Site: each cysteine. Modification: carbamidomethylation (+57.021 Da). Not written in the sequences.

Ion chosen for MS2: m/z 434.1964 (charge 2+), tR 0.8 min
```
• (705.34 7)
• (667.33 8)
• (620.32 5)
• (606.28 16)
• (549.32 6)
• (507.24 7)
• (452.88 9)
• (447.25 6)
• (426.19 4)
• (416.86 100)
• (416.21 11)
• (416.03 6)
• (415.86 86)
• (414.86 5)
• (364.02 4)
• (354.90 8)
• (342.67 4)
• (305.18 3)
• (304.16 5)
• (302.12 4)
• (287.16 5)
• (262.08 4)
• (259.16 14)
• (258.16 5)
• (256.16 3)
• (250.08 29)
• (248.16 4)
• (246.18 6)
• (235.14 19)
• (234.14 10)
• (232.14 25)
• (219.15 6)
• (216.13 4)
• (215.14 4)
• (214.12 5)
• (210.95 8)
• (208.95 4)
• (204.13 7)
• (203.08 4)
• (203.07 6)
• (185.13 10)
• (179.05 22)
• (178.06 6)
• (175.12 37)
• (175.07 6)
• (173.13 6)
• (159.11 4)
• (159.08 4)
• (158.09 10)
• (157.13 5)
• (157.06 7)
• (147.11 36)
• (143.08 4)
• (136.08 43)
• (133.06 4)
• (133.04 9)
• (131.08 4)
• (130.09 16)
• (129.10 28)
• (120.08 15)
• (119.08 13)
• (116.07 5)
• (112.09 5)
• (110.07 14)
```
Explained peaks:
- 147.11: y1
- 234.14: y2
- 305.18: y3
- 507.24: y5
- 262.08: b2
- 129.10: y1-H2O
- 130.09: y1-NH3
- 216.13: y2-H2O
- 133.04: imm C(cam)
Putative IDs:
1) TCVSDASK, 0.90
Calculated monoisotopic mass: 866.3804 Da | Precursor mass error: -2.5 ppm | Matched intensity: 15% | Bonds covered: 5 of 7

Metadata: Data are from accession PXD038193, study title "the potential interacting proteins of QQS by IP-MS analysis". The sample was taken from Arabidopsis thaliana. Recorded for this sample: material: anthers; time: flower stage 12-15; genotype: QQS overexpression (35S:QQS-Flag); extract: anti-FLAG immunoprecipitation. Proteins were digested with trypsin. The measurements used LTQ as the mass spectrometer and HCD for fragmentation.